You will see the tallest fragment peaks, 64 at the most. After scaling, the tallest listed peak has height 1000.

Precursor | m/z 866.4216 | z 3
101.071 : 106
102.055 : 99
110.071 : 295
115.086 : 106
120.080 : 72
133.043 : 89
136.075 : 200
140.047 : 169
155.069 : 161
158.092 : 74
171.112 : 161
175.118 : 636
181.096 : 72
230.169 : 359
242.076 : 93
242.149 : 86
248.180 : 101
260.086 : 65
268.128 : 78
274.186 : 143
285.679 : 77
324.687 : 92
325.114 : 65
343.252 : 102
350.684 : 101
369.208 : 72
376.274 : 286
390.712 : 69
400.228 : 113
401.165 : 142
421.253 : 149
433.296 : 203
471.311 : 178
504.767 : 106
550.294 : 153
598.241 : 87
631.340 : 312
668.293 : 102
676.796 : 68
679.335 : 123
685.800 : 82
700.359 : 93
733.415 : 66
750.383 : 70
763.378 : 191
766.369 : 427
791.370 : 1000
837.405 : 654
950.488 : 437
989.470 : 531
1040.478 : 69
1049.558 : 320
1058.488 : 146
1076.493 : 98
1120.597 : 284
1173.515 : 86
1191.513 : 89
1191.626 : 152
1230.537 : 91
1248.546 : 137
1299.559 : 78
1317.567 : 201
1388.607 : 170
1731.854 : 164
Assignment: [TMT6plex]-LQC[Carbamidomethyl]C[Carbamidomethyl]PTSDGSAAAVLASEEFVR
Confidence: very strong
Competing matches: none
Mods: a TMT 6/10/11-plex tag on the N-terminus, carbamidomethylation on C3 and carbamidomethylation on C4
Monoisotopic mass: 2596.2464 Da
Intensity explained: 72%
Backbone bonds with an ion: 19 of 21
Neutral mass: 2596.243 Da
Residues whose order the peaks leave open: P5-T6, S10-A11
Assigned peaks:
  101.071 Q immonium
  102.055 E immonium
  120.080 F immonium
  133.043 C(cam) immonium
  158.092 y1-NH3+
  171.112 internal-AV
  175.118 y1+
  230.169 cleaved tag
  242.076 internal-SDG-H2O
  242.149 internal-AAV
  260.086 internal-SDG
  274.186 y2+
  343.252 b1+
  401.165 internal-PTSD
  421.253 y3+
  471.311 b2+
  550.294 y4+
  631.340 b3+
  679.335 y5+
  763.378 a4+
  766.369 y6+
  791.370 b4+
  837.405 y7+
  950.488 y8+
  989.470 b6+
  1049.558 y9+
  1058.488 b7-H2O+
  1076.493 b7+
  1120.597 y10+
  1173.515 b8-H2O+
  1191.513 b8+
  1191.626 y11+
  1230.537 b9-H2O+
  1248.546 b9+
  1317.567 b10-H2O+
  1388.607 b11-H2O+

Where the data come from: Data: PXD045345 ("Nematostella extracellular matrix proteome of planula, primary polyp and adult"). Origin (species): Nematostella vectensis. Experimental condition: material: decellularized mesoglea (extracellular matrix). Protease for the digest: trypsin. The spectra were recorded on Q Exactive.